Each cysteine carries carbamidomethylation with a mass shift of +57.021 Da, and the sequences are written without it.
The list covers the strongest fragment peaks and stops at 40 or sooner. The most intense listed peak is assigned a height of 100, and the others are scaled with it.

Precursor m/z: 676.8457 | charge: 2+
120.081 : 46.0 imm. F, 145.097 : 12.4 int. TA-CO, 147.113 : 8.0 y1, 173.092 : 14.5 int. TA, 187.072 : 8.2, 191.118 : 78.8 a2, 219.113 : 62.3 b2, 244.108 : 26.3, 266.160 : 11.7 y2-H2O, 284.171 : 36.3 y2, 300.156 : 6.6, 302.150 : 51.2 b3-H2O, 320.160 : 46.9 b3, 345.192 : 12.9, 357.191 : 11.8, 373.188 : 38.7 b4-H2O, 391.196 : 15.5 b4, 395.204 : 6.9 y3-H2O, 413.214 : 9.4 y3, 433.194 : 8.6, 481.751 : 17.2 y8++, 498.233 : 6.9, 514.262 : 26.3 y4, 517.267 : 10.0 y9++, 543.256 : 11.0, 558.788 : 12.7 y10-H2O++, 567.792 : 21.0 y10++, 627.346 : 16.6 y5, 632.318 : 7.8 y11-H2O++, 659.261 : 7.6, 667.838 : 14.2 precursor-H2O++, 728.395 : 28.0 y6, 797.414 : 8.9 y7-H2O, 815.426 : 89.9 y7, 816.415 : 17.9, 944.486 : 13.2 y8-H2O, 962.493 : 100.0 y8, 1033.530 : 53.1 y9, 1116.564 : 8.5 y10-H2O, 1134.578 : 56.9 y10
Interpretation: AFTAFSTLTEHK
Certainty: 99%
PTMs: none; Formula: C62H93N15O19; Calculated mass: 1351.6772 Da; Explained intensity: 89%; Bond coverage: 10 of 11; Observed mass: 1351.677 Da; Stretches of unproven order: A1-F2

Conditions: Sample conditions: run type: standard. Fragmentation: HCD. The peptides are synthetic standards.